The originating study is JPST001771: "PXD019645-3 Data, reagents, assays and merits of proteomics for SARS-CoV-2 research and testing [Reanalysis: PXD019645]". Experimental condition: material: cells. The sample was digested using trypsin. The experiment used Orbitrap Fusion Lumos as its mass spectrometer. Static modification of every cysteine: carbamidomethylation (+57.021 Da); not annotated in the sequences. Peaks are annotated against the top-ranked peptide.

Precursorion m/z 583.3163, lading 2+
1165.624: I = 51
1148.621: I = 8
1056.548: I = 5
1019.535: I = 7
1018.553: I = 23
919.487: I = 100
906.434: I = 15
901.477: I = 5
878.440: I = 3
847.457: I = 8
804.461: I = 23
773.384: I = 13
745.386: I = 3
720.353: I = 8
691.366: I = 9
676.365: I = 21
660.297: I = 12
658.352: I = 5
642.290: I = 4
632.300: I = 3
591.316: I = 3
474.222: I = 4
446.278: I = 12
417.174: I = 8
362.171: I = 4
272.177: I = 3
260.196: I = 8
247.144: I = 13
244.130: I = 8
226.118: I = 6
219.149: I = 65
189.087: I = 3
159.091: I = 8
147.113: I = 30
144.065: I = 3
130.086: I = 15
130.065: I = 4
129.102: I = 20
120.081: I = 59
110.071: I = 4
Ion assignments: 147.11 is y(1), 260.20 is y(2), 446.28 is y(3), 676.37 is y(5), 804.46 is y(6), 919.49 is y(7), 1018.55 is y(8), 247.14 is b(2), 362.17 is b(3), 591.32 is b(5), 720.35 is b(6), 906.43 is b(7), 129.10 is y(1)-H2O, 130.09 is y(1)-NH3, 658.35 is y(5)-H2O, 901.48 is y(7)-H2O, 219.15 is a(2), 878.44 is a(7), 1165.62 is precursor, 244.13 is int. DK, 417.17 is int. TEW, 474.22 is int. DKTE, 120.08 is immonium F, 159.09 is immonium W
Sequence: FVDKTEWIK
Assignment confidence: 99%
Modified residues: none | Molecular formula: C56H84N12O15 | Backbone bonds with an ion: 8 of 8 | Precursor neutral mass: 1164.618 Da